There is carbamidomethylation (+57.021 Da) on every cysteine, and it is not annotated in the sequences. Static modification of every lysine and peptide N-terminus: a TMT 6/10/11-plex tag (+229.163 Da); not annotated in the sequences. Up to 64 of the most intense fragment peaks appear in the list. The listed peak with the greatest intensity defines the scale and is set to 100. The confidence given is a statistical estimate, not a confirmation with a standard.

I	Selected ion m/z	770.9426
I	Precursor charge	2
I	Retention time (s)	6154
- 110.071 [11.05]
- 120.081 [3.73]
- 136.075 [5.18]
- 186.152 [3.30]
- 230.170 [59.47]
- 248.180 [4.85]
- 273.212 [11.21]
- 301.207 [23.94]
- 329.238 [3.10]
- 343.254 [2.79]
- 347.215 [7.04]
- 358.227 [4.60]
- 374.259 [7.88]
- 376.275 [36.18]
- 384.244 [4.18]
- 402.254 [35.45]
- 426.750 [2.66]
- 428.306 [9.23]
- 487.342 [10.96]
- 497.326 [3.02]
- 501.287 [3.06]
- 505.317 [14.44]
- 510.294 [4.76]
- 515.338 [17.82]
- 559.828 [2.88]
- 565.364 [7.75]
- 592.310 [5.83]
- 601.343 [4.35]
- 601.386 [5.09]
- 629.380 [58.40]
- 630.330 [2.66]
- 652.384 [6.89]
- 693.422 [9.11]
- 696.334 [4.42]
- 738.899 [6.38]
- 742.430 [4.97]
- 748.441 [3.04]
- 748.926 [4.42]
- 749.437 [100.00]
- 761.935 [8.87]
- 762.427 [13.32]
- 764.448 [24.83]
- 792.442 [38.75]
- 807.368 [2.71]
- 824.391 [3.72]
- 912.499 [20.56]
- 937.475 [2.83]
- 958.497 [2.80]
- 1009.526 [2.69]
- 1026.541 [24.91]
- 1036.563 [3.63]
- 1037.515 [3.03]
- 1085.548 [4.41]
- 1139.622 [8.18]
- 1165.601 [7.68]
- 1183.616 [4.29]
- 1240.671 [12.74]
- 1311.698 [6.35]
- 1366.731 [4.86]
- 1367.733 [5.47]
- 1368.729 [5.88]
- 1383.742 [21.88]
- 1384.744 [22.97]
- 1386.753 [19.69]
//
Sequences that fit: {"ATINYPFEK": "99%"}
Molecular formula: C67[13C]8H115N13[15N]2O19
Theoretical neutral mass: 1539.8703 Da
Mass error: +0.2 ppm
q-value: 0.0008
Source protein: NADH dehydrogenase [ubiquinone] iron-sulfur protein 8, mitochondrial (NDUFS8, A0ABI8AIX6)
Protein's organism: Felis catus
Neutral mass: 1539.871 Da
Peptide ends: one end was not made by the enzyme
Fragment annotation: imm(F) 120.081 | imm(Y) 136.075 | whole tag 230.170 | a(1) 273.212 | b(1) 301.207 | a(2) 374.259 | y(1) 376.275 | b(2)-H2O 384.244 | b(2) 402.254 | a(3) 487.342 | b(3)-H2O 497.326 | y(2) 505.317 | b(3) 515.338 | a(4) 601.386 | b(4) 629.380 | y(3) 652.384 | y(4) 749.437 | prec-H2O^2 761.935 | prec-NH3^2 762.427 | a(5) 764.448 | b(5) 792.442 | y(5) 912.499 | y(6) 1026.541 | b(7) 1036.563 | y(7) 1139.622 | b(8) 1165.601 | y(8) 1240.671

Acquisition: This sample is of Felis catus origin. Conditions of this sample: material: kidney cortex. Digest: trypsin. MS used: Orbitrap Fusion Lumos.